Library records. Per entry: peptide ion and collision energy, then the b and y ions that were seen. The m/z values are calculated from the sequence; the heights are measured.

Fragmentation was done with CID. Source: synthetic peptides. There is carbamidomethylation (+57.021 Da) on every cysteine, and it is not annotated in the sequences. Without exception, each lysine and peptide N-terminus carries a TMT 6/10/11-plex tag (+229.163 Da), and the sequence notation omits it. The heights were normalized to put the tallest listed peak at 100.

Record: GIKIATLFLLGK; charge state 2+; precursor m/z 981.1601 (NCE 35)
376.276;100 y1
433.297;98 y2
1415.939;95 b9
941.655;91 b5
757.534;89 b3
806.534;89 y5
919.618;85 y6
1091.703;83 y8
1529.023;83 b10
1302.855;79 b8
708.473;74 b9++
651.931;73 b8++
870.618;73 b4
659.465;65 y4
781.526;61 y10++
1155.786;59 b7
546.381;55 y3
1586.045;53 b11
1204.787;50 y9
1020.665;42 y7
838.068;38 y11++
521.855;36 b6++
1042.703;36 b6
1562.045;32 y10
765.015;26 b10++
578.397;18 b7++
400.276;14 b2
602.897;14 y9++
793.526;14 b11++
510.836;11 y7++
1675.129;9 y11
287.192;3 b1
460.313;3 y6++

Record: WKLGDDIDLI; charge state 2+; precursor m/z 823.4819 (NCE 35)
701.393;100 b8++
757.935;36 b9++
588.324;24 y5
587.337;23 b6++
529.824;15 b5++
643.879;7 b7++
773.507;2 b2
886.591;1 b3
1230.714;1 y9

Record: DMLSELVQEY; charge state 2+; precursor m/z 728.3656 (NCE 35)
1017.549;100 b7
1145.607;34 b8
918.480;32 b6
439.182;26 y3
805.396;16 b5
589.322;8 b3
651.335;8 y5
311.124;6 y2
538.251;6 y4
676.354;6 b4
867.409;6 y7
476.238;2 b2
780.377;2 y6

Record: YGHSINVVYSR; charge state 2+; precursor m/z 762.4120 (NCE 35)
1131.591;100 y10
500.774;73 b7++
937.510;66 y8
451.240;54 b6++
393.234;44 b1
587.314;44 b3
1000.541;34 b7
1074.569;34 y9
1099.610;33 b8
450.255;31 b2
674.346;29 b4
737.394;26 y6
901.473;26 b6
850.478;24 y7
550.309;23 b8++
1349.705;23 b10
394.219;19 b5++
787.430;19 b5
1262.673;17 b9
524.283;16 y4
675.356;16 b10++
623.351;13 y5
425.214;12 y3
631.840;9 b9++
262.151;5 y2
566.299;4 y10++
537.788;3 y9++
469.259;2 y8++
369.201;1 y6++

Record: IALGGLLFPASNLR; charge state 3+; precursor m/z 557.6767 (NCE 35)
657.368;100 y6
329.188;42 y6++
402.246;30 y3
867.586;28 b7
804.436;25 y7
754.502;21 b6
459.264;20 y8++
489.278;13 y4
1014.655;13 b8
641.418;6 b5
527.375;5 b3
343.254;4 b1
175.119;3 y1
544.317;3 y10++
917.520;3 y8
245.143;2 y4++
288.203;2 y2
414.291;2 b2
515.806;2 y9++
572.827;2 y11++
584.397;2 b4
629.369;2 y12++

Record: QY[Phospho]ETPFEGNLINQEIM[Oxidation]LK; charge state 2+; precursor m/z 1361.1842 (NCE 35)
1204.512;100 b7
1120.623;71 y7
1517.856;67 y11
1601.745;65 b11
1891.020;62 y14
831.349;53 b4
730.301;40 b3
1488.661;35 b10
1233.707;33 y8
1075.470;30 b6
1715.788;24 b12
1375.577;22 b9
749.479;20 y4
1261.534;20 b8
1972.889;20 b14
1646.898;19 y12
489.360;18 y2
1006.580;18 y6
1460.834;17 y10
1992.067;16 y15
636.395;15 y3
878.522;15 y5
1843.847;14 b13
730.921;12 y10++
1346.792;12 y9
601.258;11 b2
996.537;5 y15++
1793.967;5 y13
946.013;4 y14++
1061.059;4 y16++
1182.573;4 y17++
897.487;3 y13++
928.401;3 b5
376.276;2 y1
673.899;2 y9++
759.432;2 y11++
823.953;2 y12++

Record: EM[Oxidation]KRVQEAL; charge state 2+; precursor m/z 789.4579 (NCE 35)
688.392;100 b7++
723.911;69 b8++
610.355;41 y8++
715.410;33 y6
623.871;24 b6++
559.841;17 b5++
359.213;14 b1
510.307;14 b4++
536.837;12 y7++
1219.703;9 y8
1072.668;8 y7
863.506;3 b3
1118.676;3 b5
506.248;2 b2
1019.607;2 b4
358.208;1 y6++
460.240;1 y4
1246.734;1 b6